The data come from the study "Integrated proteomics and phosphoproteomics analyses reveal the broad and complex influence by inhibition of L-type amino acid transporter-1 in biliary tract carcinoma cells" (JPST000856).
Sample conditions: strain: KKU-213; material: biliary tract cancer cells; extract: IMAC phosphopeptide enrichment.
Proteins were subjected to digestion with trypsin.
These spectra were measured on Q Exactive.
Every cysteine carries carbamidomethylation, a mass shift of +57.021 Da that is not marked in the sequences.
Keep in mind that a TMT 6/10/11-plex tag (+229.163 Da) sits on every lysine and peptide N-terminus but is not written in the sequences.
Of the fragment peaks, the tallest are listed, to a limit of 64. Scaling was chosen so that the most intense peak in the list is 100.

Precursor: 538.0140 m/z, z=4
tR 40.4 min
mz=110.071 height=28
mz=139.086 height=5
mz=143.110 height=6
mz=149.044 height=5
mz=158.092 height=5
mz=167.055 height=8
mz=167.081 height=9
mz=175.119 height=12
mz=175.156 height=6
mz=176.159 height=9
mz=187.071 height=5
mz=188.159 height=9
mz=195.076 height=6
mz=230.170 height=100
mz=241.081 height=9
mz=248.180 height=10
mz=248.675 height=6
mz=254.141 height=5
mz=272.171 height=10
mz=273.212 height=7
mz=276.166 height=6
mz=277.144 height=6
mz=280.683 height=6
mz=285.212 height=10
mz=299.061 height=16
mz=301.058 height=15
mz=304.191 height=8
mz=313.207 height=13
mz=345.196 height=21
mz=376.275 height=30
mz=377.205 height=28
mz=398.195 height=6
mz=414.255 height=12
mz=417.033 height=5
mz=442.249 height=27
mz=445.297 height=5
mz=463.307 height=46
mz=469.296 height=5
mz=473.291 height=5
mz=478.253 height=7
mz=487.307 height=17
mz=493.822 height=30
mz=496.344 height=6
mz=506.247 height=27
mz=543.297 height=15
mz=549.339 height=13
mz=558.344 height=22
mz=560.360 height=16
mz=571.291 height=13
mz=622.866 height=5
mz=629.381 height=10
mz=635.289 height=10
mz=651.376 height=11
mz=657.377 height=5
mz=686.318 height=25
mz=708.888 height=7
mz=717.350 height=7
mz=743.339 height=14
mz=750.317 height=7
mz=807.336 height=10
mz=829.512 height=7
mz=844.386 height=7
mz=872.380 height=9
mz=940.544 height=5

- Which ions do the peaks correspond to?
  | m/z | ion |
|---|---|
| 376.275 | y1 |
| 463.307 | y2 |
| 560.360 | y3 |
| 280.683 | y3(2+) |
| 377.205 | b1 |
| 506.247 | b2 |
| 635.289 | b3 |
| 750.317 | b4 |
| 807.336 | b5 |
| 445.297 | y2-18 |
| 272.171 | y3-17(2+) |
| 629.381 | y4-98 |
| 493.822 | y5-98(2+) |
| 558.344 | y6-98(2+) |
| 622.866 | y7-98(2+) |
| 651.376 | y8-98(2+) |
| 708.888 | y9-98(2+) |
| 442.249 | b2-64 |
| 571.291 | b3-64 |
| 686.318 | b4-64 |
| 743.339 | b5-64 |
| 872.380 | b6-64 |
| 478.253 | a2 |
| 230.170 | tag ion |

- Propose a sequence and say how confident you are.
  1. M[Oxidation]EEDGEEKS[Phospho]PSK (99%)

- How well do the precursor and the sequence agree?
  Calculated m/z: 538.0139; error: +0.1 ppm.